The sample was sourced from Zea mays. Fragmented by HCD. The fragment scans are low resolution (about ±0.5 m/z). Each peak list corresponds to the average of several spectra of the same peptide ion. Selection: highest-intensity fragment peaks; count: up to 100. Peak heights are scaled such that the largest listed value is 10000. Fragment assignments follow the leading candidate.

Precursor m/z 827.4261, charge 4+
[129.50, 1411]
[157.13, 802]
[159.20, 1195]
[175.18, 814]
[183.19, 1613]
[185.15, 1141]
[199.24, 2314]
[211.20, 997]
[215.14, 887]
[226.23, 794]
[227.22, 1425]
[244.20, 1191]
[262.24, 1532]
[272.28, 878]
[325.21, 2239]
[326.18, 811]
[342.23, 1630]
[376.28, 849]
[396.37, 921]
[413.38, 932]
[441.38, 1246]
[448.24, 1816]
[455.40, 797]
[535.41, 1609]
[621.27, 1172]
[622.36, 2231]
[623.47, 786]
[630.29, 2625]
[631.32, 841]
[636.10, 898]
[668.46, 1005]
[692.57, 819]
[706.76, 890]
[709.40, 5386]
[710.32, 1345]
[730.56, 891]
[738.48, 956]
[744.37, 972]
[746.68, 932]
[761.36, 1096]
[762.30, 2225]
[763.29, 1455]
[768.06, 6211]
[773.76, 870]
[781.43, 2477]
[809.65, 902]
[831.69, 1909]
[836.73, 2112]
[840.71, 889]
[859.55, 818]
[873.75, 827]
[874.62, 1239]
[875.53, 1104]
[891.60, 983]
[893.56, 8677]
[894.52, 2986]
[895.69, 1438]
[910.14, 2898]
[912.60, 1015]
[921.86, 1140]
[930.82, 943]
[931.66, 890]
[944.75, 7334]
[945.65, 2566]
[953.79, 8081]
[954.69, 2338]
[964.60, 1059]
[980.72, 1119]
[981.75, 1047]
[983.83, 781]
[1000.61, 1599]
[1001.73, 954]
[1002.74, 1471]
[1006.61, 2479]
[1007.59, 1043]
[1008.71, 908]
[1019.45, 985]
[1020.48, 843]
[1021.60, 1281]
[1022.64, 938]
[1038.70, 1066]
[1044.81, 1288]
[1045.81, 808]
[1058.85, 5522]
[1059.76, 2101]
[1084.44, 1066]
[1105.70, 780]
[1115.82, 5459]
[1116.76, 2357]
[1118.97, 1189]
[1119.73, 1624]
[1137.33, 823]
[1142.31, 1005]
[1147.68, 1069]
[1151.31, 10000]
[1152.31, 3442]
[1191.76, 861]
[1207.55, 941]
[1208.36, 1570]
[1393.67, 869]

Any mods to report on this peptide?
Yes. Reportable: oxidation on M16.

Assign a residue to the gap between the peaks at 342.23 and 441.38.
The match is valine (V): gap 99.15, residue mass 99.07.

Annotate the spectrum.
| m/z | ion |
|---|---|
| 262.24 | y2 +DK |
| 448.24 | y3 +W |
| 535.41 | y4 +S |
| 622.36 | y5 +S |
| 709.40 | y6 +S |
| 893.56 | y8 +LA |
| 1006.61 | y9 +I |
| 1191.76 | y11 +NA |
| 227.22 | b2 +LL |
| 342.23 | b3 +D |
| 441.38 | b4 +V |
| 964.60 | b9 |
| 1021.60 | b10 +G |
| 836.73 | b16 2+ |
| 910.14 | b17 2+ +F |
| 953.79 | b18 2+ +S |
| 1058.85 | b20 2+ +PI |
| 1115.82 | b21 2+ +N |
| 1151.31 | b22 2+ +A |
| 768.06 | b22 3+ |
| 244.20 | y2-H2O |
| 944.75 | b18-H2O 2+ |
| 1142.31 | b22-H2O 2+ |
| 199.24 | a2 |
| 413.38 | a4 |
| 159.20 | immonium W |
| 710.32 | y6 13C |
| 894.52 | y8 13C |
| 1007.59 | y9 13C |
| 1022.64 | b10 13C |

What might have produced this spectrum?
1) LLDVLSGHEGPVHGLM[Oxidation]FSPINAILASSSWDK	99%

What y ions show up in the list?
y2, y3, y4, y5, y6, y8, y9 and y11.

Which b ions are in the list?
b2, b3, b4, b9, b10, b16, b17, b18, b20, b21 and b22.

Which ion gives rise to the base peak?
m/z 1151.31 represents b22 2+, namely the first 22 residues (LLDVLSGHEGPVHGLMFSPINA), charge 2+.